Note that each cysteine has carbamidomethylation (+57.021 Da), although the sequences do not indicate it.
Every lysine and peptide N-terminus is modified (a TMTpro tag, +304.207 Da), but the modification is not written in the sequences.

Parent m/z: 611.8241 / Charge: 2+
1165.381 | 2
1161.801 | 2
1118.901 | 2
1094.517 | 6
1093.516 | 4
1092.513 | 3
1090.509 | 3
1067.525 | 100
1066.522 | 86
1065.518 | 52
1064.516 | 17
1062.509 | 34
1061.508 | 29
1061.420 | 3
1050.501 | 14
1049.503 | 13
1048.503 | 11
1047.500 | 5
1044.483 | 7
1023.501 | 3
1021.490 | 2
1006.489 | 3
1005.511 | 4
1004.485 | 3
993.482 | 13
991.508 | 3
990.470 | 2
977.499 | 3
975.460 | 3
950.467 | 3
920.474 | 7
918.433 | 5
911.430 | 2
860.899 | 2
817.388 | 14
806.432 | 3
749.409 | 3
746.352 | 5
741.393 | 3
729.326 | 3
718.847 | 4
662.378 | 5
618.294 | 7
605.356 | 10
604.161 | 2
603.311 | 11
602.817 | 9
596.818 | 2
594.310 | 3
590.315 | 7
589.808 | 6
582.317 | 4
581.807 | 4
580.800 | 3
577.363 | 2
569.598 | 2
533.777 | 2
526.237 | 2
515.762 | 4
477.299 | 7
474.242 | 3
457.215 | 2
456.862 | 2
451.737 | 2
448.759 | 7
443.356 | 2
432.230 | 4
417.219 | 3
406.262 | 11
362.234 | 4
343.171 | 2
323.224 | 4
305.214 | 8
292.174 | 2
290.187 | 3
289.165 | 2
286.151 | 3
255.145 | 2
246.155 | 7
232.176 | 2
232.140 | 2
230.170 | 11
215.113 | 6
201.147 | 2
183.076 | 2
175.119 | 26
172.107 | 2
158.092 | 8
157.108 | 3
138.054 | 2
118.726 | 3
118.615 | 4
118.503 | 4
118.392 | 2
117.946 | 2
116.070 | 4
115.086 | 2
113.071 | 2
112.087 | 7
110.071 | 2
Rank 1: TAQGSGGGAGR, 99%
Modified residues: only the fixed ones | Formula: C42[13C]7H84N16[15N]2O18 | Calculated monoisotopic mass: 1221.6387 Da | Error: -4.1 ppm | Matched intensity: 23% | Backbone bonds with an ion: 9 of 10 | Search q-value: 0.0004 | From protein: Growth/differentiation factor 7 (GDF7, Q7Z4P5) | Residues: 329-339 | Neutral mass: 1221.634 Da | Residues whose order the peaks leave open: none
Peaks accounted for: 112.087: immonium R-17, 157.108: y1-18, 158.092: y1-17, 175.119: y1, 215.113: y2-17, 232.140: y2, 286.151: y3-17, 305.214: whole tag, 343.171: y4-17, 406.262: b1, 417.219: y5, 457.215: y6-17, 474.242: y6, 477.299: b2, 577.363: a3, 602.817: precursor-18^2, 603.311: precursor-17^2, 605.356: b3, 618.294: y8, 662.378: b4, 729.326: y9-17, 746.352: y9, 749.409: b5, 806.432: b6, 817.388: y10, 920.474: b8, 991.508: b9

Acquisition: The sample material stems from Homo sapiens. Enzyme: trypsin. MS/MS on Orbitrap Exploris 480, fragmentation by HCD.